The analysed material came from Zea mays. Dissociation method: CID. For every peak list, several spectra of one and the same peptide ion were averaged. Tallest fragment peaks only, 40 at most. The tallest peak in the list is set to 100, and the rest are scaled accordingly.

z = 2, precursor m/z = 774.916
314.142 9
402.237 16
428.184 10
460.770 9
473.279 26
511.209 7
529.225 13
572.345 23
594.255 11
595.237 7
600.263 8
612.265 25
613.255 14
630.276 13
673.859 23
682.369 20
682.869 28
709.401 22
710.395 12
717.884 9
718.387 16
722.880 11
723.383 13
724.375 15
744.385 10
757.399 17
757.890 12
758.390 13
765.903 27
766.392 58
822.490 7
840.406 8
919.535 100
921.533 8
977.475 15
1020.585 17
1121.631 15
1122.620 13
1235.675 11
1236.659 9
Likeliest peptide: NAQNTTPLHVALNR
Conf.: high
PTMs: none; Formula: C65H109N23O21; Calculated monoisotopic mass: 1547.8168 Da; Intensity explained: 80%; Cleavages seen: 11 of 13
Annotation:
b3	314.142
y3	402.237
b4	428.184
y4	473.279
b5	529.225
y5	572.345
b6-H2O	612.265
b6-NH3	613.255
b6	630.276
y12-NH3++	673.859
y12++	682.369
y12++ isotope	682.869
y6	709.401
y6 isotope	710.395
y13++	717.884
y13++ isotope	718.387
parent-H2O++	765.903
parent-NH3++	766.392
y7	822.490
b8	840.406
y8	919.535
b9	977.475
y9	1020.585
y10	1121.631
y10 isotope	1122.620
y11	1235.675
y11 isotope	1236.659